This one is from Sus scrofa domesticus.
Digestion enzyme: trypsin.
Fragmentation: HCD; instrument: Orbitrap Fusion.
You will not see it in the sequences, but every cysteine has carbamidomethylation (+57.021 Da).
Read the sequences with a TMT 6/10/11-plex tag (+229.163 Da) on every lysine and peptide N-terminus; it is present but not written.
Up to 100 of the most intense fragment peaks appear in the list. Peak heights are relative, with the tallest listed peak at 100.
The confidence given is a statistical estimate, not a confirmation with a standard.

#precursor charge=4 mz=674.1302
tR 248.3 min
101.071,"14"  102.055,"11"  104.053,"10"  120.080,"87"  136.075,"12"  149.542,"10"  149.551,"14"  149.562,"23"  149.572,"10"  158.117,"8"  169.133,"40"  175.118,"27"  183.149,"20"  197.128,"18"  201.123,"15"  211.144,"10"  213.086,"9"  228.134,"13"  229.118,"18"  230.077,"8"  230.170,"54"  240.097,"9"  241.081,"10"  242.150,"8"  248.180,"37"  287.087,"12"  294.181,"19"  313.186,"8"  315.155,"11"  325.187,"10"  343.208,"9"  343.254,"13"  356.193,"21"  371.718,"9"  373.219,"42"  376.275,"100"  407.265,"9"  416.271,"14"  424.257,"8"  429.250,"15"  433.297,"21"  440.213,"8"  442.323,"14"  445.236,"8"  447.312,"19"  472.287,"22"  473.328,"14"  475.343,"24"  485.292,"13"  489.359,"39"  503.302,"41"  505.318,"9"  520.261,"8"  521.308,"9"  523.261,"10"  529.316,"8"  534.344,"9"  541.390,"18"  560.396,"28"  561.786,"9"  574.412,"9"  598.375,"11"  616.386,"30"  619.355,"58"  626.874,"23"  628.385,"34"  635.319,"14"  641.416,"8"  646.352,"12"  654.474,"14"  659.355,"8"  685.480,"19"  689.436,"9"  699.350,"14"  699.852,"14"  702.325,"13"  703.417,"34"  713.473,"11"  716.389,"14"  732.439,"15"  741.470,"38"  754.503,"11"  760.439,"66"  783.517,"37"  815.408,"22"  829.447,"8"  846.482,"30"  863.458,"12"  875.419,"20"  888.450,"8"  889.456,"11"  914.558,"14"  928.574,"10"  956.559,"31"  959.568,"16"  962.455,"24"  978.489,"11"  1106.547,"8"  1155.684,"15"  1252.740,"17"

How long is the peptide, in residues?
23 amino acid residues.

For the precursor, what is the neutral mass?
Result 2692.492 Da; calc: (m/z − 1.00728) × 4.

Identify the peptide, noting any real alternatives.
- SVSISGPVVEEQPPVLNIFVPTR (confidence 99%)

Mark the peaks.
175.118 = y(1), 373.219 = y(3), 472.287 = y(4), 619.355 = y(5), 732.439 = y(6), 846.482 = y(7), 959.568 = y(8), 1155.684 = y(10), 1252.740 = y(11), 626.874 = y(11)²⁺, 416.271 = b(2), 503.302 = b(3), 616.386 = b(4), 703.417 = b(5), 760.439 = b(6), 956.559 = b(8), 356.193 = y(3)-NH3, 228.134 = y(4)-NH3²⁺, 521.308 = y(9)-NH3²⁺, 485.292 = b(3)-H2O, 598.375 = b(4)-H2O, 294.181 = int PPV, 407.265 = int PPVL, 424.257 = int PVLN, 101.071 = imm. Q, 102.055 = imm. E, 120.080 = imm. F, 230.170 = whole tag

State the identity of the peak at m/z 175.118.
m/z 175.118 is labelled y(1), which refers to the last residue (R), charge 1+.